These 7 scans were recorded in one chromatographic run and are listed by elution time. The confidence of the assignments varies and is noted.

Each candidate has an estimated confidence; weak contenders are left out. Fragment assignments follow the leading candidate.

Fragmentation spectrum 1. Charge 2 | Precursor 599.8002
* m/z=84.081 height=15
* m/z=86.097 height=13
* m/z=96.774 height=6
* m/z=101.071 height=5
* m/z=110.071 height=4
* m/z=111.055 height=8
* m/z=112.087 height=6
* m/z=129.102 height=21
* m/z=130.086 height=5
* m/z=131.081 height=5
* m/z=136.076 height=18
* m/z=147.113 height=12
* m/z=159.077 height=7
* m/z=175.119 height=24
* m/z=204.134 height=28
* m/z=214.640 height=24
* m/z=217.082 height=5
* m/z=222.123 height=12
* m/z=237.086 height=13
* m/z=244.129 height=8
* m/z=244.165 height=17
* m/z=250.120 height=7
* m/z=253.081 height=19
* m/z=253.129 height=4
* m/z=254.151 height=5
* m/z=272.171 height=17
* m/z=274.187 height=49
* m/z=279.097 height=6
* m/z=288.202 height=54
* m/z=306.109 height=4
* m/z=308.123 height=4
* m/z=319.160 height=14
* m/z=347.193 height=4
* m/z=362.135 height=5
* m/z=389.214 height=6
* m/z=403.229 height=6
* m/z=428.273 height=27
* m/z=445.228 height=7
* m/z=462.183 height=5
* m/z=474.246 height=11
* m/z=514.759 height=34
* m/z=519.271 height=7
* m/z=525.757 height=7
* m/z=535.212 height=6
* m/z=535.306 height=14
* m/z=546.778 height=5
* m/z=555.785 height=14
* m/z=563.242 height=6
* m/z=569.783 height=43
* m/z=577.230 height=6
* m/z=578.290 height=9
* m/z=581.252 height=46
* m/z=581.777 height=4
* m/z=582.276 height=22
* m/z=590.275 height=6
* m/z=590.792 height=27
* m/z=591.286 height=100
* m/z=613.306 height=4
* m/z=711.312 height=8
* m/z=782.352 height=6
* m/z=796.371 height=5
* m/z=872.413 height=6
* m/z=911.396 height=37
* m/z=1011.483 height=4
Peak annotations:
175.119,y1 +R
288.202,y2 +L
403.229,y3 +D
796.371,b7
911.396,b8 +D
590.792,parent-H2O²⁺
591.286,parent-NH3²⁺
86.097,imm L/I
101.071,imm Q
112.087,imm R-NH3
Best hit: (cam)-RGPQQGDDLR
Estimated probability: 20%
Other possibilities: RGPQQGD(cam)DLR [10%]
Localization is not certain.

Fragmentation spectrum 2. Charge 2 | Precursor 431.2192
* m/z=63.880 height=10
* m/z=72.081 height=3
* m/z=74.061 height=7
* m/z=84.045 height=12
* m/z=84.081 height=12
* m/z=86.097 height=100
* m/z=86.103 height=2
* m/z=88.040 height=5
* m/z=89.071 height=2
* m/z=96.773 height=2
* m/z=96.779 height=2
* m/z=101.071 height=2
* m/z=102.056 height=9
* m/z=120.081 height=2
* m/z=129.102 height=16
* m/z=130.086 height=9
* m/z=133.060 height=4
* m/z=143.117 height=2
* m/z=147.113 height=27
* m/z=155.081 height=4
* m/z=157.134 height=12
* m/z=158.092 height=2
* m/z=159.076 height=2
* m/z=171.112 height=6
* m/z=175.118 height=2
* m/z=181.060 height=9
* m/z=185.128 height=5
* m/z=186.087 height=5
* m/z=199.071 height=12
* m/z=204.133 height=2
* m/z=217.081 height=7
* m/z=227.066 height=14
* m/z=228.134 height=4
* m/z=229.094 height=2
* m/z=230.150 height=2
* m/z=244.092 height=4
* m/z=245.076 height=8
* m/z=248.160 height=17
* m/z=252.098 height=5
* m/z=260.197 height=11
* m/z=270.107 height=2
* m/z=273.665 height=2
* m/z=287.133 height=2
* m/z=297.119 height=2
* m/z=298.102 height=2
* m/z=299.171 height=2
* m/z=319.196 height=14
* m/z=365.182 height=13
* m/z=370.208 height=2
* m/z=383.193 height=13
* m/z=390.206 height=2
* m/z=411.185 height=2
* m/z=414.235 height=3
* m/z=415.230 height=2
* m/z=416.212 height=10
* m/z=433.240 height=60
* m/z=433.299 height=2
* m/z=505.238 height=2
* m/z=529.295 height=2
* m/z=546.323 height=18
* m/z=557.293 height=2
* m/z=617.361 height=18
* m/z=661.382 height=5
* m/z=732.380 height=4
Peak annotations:
147.113,y1 +K
248.160,y2 +T
319.196,y3 +A
433.240,y4 +N
546.323,y5 +I
273.665,y5²⁺
617.361,y6 +A
245.076,b2 +ED
129.102,y1-H2O
130.086,y1-NH3
230.150,y2-H2O
415.230,y4-H2O
416.212,y4-NH3
529.295,y5-NH3
227.066,b2-H2O
298.102,b3-H2O
411.185,b4-H2O
102.056,a1
217.081,a2
157.134,internal AI-CO
158.092,internal NA-CO
185.128,internal AI
186.087,internal NA
228.134,internal IN
287.133,internal NAT
299.171,internal AIN
370.208,internal AINA
74.061,imm T
84.045,imm E-H2O
84.081,imm K-NH3
86.097,imm L/I
88.040,imm D
Best hit: EDAINATK
Estimated probability: 75%
Other possibilities: EDALNATK [25%]
I/L variants: identical fragment masses.

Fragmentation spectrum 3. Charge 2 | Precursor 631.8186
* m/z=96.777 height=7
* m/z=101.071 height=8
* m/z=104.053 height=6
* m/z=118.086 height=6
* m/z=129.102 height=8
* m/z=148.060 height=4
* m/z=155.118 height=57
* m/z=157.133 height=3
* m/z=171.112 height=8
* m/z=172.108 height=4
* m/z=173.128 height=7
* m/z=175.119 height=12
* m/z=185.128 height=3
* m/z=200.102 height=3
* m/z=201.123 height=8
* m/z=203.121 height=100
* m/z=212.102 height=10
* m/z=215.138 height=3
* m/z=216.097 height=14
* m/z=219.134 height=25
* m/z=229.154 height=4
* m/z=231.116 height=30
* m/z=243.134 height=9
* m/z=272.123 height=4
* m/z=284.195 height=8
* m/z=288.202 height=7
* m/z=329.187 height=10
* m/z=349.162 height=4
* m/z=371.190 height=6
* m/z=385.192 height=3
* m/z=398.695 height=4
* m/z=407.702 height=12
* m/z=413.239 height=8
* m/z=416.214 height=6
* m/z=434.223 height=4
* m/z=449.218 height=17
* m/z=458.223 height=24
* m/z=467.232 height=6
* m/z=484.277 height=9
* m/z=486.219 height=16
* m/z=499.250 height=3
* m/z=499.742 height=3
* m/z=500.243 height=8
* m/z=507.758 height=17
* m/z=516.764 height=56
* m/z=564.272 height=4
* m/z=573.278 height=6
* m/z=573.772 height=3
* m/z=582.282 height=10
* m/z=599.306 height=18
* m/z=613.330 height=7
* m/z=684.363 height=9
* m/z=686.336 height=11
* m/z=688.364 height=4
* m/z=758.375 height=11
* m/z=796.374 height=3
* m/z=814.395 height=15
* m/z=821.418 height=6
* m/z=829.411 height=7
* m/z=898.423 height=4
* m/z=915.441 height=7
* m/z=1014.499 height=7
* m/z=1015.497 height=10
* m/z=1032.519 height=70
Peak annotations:
118.086,y1 +V
219.134,y2 +T
434.223,y4 +SQ
684.363,y6 +HL
821.418,y7 +H
1032.519,y9 +PN
516.764,y9²⁺
582.282,y10²⁺ +M
231.116,b2 +VM
829.411,b7
573.278,b10²⁺ +SQT
201.123,y2-H2O
416.214,y4-H2O
1014.499,y9-H2O
1015.497,y9-NH3
507.758,y9-H2O²⁺
573.772,y10-NH3²⁺
898.423,b8-H2O
564.272,b10-H2O²⁺
203.121,a2
212.102,internal PN
216.097,internal SQ
349.162,internal PNH
486.219,internal PNHH
599.306,internal PNHHL
686.336,internal PNHHLS
101.071,imm Q
104.053,imm M
Best hit: VMPNHHLSQTV
Estimated probability: 99%

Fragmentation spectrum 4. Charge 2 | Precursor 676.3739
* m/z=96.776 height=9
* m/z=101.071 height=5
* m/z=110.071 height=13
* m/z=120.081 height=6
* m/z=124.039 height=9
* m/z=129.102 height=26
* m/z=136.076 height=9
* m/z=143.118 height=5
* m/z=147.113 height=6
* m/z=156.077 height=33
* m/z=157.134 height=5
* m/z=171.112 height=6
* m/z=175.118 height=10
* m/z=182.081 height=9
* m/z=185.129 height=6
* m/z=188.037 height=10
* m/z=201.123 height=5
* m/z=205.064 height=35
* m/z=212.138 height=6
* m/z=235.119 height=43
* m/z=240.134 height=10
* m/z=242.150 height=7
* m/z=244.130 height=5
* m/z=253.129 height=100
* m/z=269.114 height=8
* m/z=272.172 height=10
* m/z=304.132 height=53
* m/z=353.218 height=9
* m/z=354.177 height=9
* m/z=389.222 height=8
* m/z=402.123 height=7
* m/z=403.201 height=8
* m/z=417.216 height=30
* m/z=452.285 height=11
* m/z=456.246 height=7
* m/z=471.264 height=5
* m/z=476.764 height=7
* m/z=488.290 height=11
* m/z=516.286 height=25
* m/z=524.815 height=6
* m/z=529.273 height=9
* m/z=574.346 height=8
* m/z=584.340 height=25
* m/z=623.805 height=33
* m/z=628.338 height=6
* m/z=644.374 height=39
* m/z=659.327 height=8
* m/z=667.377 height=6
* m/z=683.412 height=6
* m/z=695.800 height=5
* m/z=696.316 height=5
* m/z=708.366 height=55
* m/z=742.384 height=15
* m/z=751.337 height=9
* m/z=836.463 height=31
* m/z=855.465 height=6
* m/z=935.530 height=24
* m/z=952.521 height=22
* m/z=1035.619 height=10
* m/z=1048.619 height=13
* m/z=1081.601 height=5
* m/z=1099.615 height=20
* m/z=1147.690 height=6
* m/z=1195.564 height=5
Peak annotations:
156.077,y1 +H
253.129,y2 +P
354.177,y3 +T
708.366,y7
836.463,y8 +K
935.530,y9 +V
1048.619,y10 +L
524.815,y10²⁺
1147.690,y11 +V
574.346,y11²⁺
205.064,b2 +GM(ox)
304.132,b3 +V
417.216,b4 +L
516.286,b5 +V
644.374,b6 +K
1099.615,b11
235.119,y2-H2O
240.134,b3-CH4SO
353.218,b4-CH4SO
452.285,b5-CH4SO
1035.619,b11-CH4SO
1081.601,b11-H2O
389.222,a4
488.290,a5
201.123,internal SI
456.246,internal PGSIT
110.071,imm H
Best hit: GM(ox)VLVKPGSITPH
Estimated probability: 99%

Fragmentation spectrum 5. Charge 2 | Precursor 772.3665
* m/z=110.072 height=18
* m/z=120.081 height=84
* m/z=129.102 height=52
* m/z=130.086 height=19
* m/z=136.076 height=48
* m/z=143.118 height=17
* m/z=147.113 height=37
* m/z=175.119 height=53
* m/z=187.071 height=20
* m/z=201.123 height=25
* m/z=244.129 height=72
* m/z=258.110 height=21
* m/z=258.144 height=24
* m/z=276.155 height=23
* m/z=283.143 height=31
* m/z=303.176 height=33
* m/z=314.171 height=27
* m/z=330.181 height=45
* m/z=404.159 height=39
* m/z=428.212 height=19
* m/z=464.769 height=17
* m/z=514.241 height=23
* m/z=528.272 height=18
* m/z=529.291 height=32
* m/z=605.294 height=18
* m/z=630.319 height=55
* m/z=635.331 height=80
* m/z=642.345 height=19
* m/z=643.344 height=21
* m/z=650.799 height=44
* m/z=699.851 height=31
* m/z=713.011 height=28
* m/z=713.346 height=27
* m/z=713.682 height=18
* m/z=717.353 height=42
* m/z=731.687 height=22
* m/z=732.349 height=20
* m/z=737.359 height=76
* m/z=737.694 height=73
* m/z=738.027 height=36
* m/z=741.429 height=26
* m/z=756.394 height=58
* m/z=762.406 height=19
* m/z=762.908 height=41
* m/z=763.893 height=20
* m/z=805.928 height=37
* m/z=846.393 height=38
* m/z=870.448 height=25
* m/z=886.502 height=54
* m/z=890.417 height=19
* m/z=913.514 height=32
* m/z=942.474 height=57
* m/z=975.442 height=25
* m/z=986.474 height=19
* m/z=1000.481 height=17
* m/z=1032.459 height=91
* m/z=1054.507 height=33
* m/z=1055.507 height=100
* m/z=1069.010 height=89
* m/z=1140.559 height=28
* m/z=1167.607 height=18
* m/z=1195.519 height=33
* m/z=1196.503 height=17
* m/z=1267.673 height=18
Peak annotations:
175.119,y1 +R
630.319,y6
717.353,y7 +S
846.393,y8 +E
975.442,y9 +E
1032.459,y10 +G
1195.519,y11 +Y
201.123,b2 +LS
330.181,b3-H2O
120.081,imm F
136.076,imm Y
Best hit: LSFYGEESPGTAER at M+1
Estimated probability: 90%

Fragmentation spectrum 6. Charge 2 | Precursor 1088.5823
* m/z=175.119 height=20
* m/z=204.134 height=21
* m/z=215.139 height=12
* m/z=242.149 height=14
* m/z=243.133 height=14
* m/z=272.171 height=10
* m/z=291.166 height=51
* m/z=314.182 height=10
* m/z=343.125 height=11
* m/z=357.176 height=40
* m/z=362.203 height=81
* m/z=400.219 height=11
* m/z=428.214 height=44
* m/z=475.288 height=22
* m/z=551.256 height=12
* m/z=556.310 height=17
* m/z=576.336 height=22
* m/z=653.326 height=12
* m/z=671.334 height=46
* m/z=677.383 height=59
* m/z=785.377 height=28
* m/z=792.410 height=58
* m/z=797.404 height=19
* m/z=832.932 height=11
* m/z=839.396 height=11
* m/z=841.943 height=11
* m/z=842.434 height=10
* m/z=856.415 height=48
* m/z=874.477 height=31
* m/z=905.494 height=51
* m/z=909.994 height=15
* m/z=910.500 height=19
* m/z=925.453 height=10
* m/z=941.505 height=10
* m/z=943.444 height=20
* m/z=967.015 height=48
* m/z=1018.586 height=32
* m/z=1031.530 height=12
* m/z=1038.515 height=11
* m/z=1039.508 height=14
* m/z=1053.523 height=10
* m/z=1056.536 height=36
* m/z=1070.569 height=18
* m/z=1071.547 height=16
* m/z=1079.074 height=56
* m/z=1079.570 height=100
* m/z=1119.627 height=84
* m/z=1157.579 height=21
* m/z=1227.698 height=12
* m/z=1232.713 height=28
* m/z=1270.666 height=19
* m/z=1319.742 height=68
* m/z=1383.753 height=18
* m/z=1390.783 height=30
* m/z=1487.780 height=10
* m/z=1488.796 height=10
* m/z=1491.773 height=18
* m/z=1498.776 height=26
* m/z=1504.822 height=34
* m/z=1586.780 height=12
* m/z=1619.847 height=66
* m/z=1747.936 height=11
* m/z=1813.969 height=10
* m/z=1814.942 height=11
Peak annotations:
204.134,y2 +GK
291.166,y3 +S
362.203,y4 +A
475.288,y5 +I
576.336,y6 +T
677.383,y7 +T
792.410,y8 +D
905.494,y9 +L
1018.586,y10 +L
1119.627,y11 +T
1232.713,y12 +I
1319.742,y13 +S
1390.783,y14 +A
1504.822,y15 +N
1619.847,y16 +D
1747.936,y17 +K
874.477,y17²⁺
909.994,y18²⁺ +A
967.015,y19²⁺ +N
1031.530,y20²⁺ +E
243.133,b2 +LE
357.176,b3 +N
428.214,b4 +A
556.310,b5 +K
671.334,b6 +D
785.377,b7 +N
856.415,b8 +A
943.444,b9 +S
1056.536,b10 +I
1157.579,b11 +T
1270.666,b12 +L
1383.753,b13 +L
1498.776,b14 +D
1813.969,b17 +TTI
1487.780,y15-NH3
653.326,b6-H2O
839.396,b8-NH3
1038.515,b10-H2O
1039.508,b10-NH3
841.943,b16-H2O²⁺
842.434,b16-NH3²⁺
215.139,a2
400.219,a4
1079.074,parent-H2O²⁺
1079.570,parent-NH3²⁺
314.182,internal NAK
910.500,y18²⁺ isotope
1488.796,y15-NH3 isotope
Best hit: LENAKDNASITLLDTTIASGK at M+1
Estimated probability: 99%

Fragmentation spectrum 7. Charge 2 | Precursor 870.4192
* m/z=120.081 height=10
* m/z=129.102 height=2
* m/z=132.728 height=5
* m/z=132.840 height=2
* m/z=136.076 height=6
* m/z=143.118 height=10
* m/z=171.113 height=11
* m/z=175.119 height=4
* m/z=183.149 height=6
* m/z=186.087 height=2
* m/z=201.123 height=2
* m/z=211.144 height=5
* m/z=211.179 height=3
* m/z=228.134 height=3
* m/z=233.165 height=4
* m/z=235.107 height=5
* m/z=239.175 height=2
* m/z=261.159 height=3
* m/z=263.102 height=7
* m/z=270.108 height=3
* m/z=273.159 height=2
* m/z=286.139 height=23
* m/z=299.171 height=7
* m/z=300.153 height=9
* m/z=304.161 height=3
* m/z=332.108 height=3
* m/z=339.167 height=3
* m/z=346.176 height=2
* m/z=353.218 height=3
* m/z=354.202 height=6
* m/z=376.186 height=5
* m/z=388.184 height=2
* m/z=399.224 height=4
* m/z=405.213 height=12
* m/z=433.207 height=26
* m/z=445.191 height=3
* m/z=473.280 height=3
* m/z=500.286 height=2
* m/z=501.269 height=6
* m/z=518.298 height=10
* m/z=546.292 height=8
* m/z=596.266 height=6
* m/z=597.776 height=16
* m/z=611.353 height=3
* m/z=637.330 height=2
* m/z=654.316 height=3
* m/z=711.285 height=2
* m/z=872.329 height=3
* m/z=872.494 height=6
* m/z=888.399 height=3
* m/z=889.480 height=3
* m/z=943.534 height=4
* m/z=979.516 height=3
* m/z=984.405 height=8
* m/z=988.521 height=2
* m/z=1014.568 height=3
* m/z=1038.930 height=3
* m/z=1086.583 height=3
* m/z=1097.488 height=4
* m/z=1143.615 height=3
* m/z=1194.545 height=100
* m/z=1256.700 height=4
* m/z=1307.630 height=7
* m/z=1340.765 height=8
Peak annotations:
175.119,y1 +R
304.161,y2 +E
596.266,y4 +YE
984.405,y7 +IC(cam)D
1097.488,y8 +L
1194.545,y9 +P
597.776,y9²⁺
654.316,y10²⁺ +L
171.113,b2 +GI
286.139,b3 +D
433.207,b4 +F
546.292,b5 +L
1307.630,b11
143.118,a2
405.213,a4
518.298,a5
183.149,internal LP-CO
211.144,internal LP
233.165,internal FL-CO
235.107,internal DF-CO
261.159,internal FL
263.102,internal DF
376.186,internal IDF
120.081,imm F
136.076,imm Y
Best hit: GIDFLPLIC(cam)DYEER
Estimated probability: 99%

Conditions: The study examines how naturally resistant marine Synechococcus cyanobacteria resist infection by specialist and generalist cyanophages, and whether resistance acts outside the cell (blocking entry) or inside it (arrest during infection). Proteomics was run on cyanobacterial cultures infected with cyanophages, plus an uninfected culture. The sample: organism: Synechococcus; treatment: cyanophage infection. The enzyme used for digestion was trypsin. Acquisition details: instrument Q Exactive, fragmentation HCD.